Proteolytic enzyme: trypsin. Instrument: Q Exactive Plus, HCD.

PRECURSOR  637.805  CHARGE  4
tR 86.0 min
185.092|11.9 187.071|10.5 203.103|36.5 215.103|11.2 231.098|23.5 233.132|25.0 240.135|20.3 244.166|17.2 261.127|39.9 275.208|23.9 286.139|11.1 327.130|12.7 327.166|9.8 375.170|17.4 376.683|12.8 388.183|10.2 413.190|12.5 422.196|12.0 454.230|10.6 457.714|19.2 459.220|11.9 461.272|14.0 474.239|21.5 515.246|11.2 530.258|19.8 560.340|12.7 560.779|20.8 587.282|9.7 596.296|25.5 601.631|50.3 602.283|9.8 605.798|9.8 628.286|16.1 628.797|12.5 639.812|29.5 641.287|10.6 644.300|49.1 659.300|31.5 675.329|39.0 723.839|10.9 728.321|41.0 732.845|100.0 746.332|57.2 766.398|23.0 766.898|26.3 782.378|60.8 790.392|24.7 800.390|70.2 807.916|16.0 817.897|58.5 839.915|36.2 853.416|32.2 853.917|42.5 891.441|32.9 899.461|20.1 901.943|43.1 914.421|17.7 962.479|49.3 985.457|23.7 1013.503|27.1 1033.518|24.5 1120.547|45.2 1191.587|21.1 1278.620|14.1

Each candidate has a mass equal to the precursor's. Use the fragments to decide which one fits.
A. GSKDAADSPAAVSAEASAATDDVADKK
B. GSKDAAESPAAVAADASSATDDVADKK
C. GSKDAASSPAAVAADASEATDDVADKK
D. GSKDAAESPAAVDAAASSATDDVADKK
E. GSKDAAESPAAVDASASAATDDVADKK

E, sequence GSKDAAESPAAVDASASAATDDVADKK. Matches (b and y ions) = 14 for A, 21 for B, 9 for C, 24 for D and 29 for E.

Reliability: very strong
Fragment ions: 275.208: y2, 461.272: y4, 560.340: y5, 790.392: y7, 891.441: y8, 962.479: y9, 1033.518: y10, 1120.547: y11, 560.779: y11 2+, 1191.587: y12, 596.296: y12 2+, 1278.620: y13, 639.812: y13 2+, 675.329: y14 2+, 732.845: y15 2+, 782.378: y16 2+, 817.897: y17 2+, 853.416: y18 2+, 901.943: y19 2+, 601.631: y19 3+, 388.183: b4, 459.220: b5, 530.258: b6, 659.300: b7, 746.332: b8, 422.196: b9 2+, 914.421: b10, 457.714: b10 2+, 985.457: b11, 723.839: y15-H2O 2+, 641.287: b7-H2O, 728.321: b8-H2O, 413.190: b9-H2O 2+, 185.092: internal SP, 187.071: internal DA, 215.103: internal VD, 240.135: internal PAA, 286.139: internal AVD, 327.166: internal SPAA, 454.230: internal PAAVD, 853.917: y18 2+ iso1